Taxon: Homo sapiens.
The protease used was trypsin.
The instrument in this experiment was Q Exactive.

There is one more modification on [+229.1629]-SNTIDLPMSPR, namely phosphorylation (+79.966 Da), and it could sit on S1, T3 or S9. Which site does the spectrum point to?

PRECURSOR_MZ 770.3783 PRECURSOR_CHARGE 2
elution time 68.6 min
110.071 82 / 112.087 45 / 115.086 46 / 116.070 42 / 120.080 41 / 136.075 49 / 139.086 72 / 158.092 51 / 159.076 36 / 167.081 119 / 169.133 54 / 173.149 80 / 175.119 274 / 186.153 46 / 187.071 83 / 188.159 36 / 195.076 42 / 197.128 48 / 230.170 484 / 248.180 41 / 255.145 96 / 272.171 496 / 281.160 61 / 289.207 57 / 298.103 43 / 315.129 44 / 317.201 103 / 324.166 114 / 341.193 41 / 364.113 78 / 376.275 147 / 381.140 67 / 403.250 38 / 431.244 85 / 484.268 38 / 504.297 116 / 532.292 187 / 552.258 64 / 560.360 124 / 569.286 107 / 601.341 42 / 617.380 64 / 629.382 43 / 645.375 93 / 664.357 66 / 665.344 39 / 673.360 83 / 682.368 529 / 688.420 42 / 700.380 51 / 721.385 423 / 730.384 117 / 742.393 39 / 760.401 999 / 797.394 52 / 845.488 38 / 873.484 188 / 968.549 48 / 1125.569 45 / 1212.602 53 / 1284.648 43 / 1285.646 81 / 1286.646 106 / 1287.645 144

The position is S9, as in [+229.1629]-SNTIDLPMS[+79.9663]PR. The evidence from b3 at 532.292, b5 at 760.401 and b6 at 873.484 fits S9 and not T3. Supporting ion data: b3 at 532.292, b5 at 760.401 and b6 at 873.484. Fit: S9, not S1.

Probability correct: 99%
Peaks accounted for: 112.087 imm R-NH3; 158.092 y1-NH3; 175.119 y1; 230.170 whole tag; 255.145 y2-NH3; 272.171 y2; 289.207 a1; 317.201 b1; 341.193 y3-H3PO4; 403.250 a2; 431.244 b2; 504.297 a3; 532.292 b3; 569.286 y5-H3PO4; 617.380 a4; 645.375 b4; 682.368 y6-H3PO4; 721.385 parent-H3PO4++; 742.393 b5-H2O; 760.401 b5; 797.394 y7-H3PO4; 845.488 a6; 873.484 b6; 1125.569 y10-H3PO4